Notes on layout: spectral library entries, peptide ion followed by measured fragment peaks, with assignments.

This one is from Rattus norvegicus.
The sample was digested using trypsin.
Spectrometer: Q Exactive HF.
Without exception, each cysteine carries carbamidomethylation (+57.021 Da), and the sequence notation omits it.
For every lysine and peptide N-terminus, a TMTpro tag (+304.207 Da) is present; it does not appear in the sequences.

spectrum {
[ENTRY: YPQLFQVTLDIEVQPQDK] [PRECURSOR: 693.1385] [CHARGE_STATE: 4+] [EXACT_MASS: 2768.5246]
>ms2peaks
115.087 = 56
120.081 = 321 "imm(F)"
136.076 = 123 "imm(Y)"
165.102 = 24
183.113 = 35 "internal-VT-H2O"
201.123 = 83 "internal-VT"
211.108 = 24
215.139 = 27 "internal-TL"
226.119 = 108 "internal-PQ"
228.134 = 40 "internal-QV"
229.118 = 59 "internal-LD"
230.170 = 28
243.134 = 36 "internal-IE"
276.134 = 102 "internal-FQ"
305.214 = 45 "whole tag"
311.171 = 41
323.225 = 27
330.166 = 92 "internal-TLD"
358.161 = 58 "internal-DIE"
388.289 = 34
418.299 = 27
429.234 = 38 "internal-VTLD"
440.283 = 35 "a1"
451.320 = 198 "y1"
457.232 = 32 "internal-DIEV"
468.278 = 395 "b1"
540.266 = 28
566.347 = 239 "y2"
572.292 = 32
578.329 = 101
582.357 = 84
653.351 = 27
665.394 = 70 "a3"
671.361 = 24
677.379 = 65 "y3-NH3"
713.397 = 28 "internal-PQLFQV"
728.464 = 28
741.393 = 138
746.474 = 28
756.420 = 25
774.432 = 60 "y4-NH3"
778.478 = 54 "a4"
790.454 = 31
791.458 = 999 "y4"
806.473 = 662 "b4"
840.461 = 60
901.507 = 66 "y5-H2O"
902.490 = 93 "y5-NH3"
911.498 = 63
919.517 = 34 "y5"
925.547 = 30 "a5"
953.542 = 330 "b5"
1018.586 = 33 "y6"
1081.601 = 171 "b6"
1139.609 = 24
1147.628 = 26 "y7"
1180.669 = 133 "b7"
1263.704 = 72 "b8-H2O"
1281.716 = 70 "b8"
1345.782 = 47
1416.819 = 68
1487.857 = 50
1588.905 = 49
1659.940 = 39
}
How sure: 99%